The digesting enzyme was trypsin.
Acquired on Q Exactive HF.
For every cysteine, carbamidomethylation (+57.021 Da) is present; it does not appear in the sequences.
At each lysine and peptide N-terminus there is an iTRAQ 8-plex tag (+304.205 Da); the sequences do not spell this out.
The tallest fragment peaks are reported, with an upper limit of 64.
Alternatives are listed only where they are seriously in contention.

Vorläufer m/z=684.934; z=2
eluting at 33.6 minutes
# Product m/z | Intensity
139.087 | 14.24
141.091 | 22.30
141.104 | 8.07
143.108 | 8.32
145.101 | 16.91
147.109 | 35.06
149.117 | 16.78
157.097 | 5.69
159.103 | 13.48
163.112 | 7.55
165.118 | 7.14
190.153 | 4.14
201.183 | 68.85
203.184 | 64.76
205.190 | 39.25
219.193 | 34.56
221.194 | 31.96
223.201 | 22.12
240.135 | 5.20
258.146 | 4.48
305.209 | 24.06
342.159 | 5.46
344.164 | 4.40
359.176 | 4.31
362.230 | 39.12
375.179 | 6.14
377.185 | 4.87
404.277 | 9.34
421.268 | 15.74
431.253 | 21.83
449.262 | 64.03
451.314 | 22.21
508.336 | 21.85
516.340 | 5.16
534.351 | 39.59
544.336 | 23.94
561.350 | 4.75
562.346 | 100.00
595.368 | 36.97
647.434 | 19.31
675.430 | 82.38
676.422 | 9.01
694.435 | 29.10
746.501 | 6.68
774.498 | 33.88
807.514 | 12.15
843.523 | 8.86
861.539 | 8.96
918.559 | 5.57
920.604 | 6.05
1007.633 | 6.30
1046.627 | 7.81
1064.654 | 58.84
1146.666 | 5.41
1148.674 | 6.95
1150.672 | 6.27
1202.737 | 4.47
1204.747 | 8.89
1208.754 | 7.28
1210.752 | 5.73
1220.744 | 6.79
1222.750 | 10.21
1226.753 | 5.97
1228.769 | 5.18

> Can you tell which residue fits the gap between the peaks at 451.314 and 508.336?
Observed 57.022, residue mass 57.021, matched to glycine (G).

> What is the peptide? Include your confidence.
{"GSLIVSGK": "very high"}

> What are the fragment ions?
y1 = 451.314, y2 = 508.336, y3 = 595.368, y4 = 694.435, y5 = 807.514, y6 = 920.604, y7 = 1007.633, b1 = 362.230, b2 = 449.262, b3 = 562.346, b4 = 675.430, b5 = 774.498, b7 = 918.559, b2-H2O = 431.253, b3-H2O = 544.336, b6-H2O = 843.523, a2 = 421.268, a3 = 534.351, a4 = 647.434, a5 = 746.501, precursor-NH3^2 = 676.422, tag ion = 305.209